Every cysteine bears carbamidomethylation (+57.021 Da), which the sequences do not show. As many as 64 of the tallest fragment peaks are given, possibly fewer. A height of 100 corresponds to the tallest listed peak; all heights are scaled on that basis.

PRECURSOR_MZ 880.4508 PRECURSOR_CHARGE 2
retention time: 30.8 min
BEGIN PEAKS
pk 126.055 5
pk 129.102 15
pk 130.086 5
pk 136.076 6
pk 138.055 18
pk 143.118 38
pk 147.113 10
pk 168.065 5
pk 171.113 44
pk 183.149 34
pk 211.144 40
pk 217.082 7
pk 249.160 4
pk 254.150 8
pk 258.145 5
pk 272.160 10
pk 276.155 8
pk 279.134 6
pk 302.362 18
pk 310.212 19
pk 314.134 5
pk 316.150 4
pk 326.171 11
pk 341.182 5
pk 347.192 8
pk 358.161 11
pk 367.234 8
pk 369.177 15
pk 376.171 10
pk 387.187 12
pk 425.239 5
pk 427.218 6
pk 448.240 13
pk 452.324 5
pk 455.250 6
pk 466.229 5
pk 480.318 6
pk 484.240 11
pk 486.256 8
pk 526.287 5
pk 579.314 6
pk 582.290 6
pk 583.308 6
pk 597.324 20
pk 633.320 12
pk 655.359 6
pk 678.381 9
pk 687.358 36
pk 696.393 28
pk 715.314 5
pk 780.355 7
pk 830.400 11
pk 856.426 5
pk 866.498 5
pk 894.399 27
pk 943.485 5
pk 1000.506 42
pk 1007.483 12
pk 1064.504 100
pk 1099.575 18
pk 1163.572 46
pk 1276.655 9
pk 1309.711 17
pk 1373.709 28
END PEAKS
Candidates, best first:
#1 GLTDPIVGLNM(ox)GQTAEK [firm]
Modifications: oxidation on M11 | Mass error: +2.8 ppm | Measured neutral mass: 1758.887 Da
Ions assigned: y10 1064.504; y11 1163.572; b2 171.113; y10-CH4SO 1000.506; PI internal 211.144; a2 143.118; y13²⁺ 687.358; PI-CO internal 183.149; b7 696.393; y13 1373.709; y8 894.399; b6 597.324; PIV internal 310.212; y11-CH4SO 1099.575; y13-CH4SO 1309.711; y1-H2O 129.102; b4-H2O 369.177; y4 448.240; b4 387.187; y9 1007.483; y6 633.320; DPI internal 326.171; b5 484.240; y8-CH4SO 830.400; b3 272.160; y1 147.113; b7-H2O 678.381; y12 1276.655; y2 276.155; PIVG internal 367.234; y3 347.192; b3-H2O 254.150; y7 780.355; TD internal 217.082; b6-H2O 579.314; PIVGL internal 480.318; y13-CH4SO²⁺ 655.359; y11²⁺ 582.290; LTDP internal 427.218; y1-NH3 130.086; DPIV internal 425.239; TDP internal 314.134; y9-CH4SO 943.485; b9 866.498; b5-H2O 466.229; y2-H2O 258.145

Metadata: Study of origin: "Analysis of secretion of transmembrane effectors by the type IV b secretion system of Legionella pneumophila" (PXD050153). Sample origin: Legionella pneumophila. Proteolytic enzyme: trypsin. Fragment spectra were generated by HCD and measured on Q Exactive.